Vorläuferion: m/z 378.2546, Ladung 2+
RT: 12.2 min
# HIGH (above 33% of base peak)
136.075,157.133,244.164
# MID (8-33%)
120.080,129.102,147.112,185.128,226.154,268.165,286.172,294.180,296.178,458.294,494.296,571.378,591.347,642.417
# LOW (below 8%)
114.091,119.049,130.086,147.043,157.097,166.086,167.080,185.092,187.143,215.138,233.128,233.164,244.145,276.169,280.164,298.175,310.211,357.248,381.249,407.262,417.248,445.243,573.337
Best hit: LAITIPK [near certain]
Elemental formula: C36H66N8O9 | Calculated mass: 754.4953 Da | Precursor mass error: -0.8 ppm | Intensity explained: 60% | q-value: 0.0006
Ion assignments: 147.112 [y1] | 244.164 [y2] | 357.248 [y3] | 458.294 [y4] | 571.378 [y5] | 642.417 [y6] | 185.128 [b2] | 129.102 [y1-H2O] | 130.086 [y1-NH3] | 226.154 [y2-H2O] | 381.249 [b4-H2O] | 157.133 [a2] | 187.143 [internal IT-CO] | 215.138 [internal IT] | 268.165 [internal AIT-H2O] | 286.172 [internal AIT]

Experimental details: The study covers Dictyostelium discoideum and Salmonella enterica subsp. enterica serovar Typhimurium str. 14028S. Recorded for this sample: fraction: gel slice 4. Peptides were generated by digestion with trypsin. For these measurements the instrument was Q Exactive and fragmentation was done by HCD.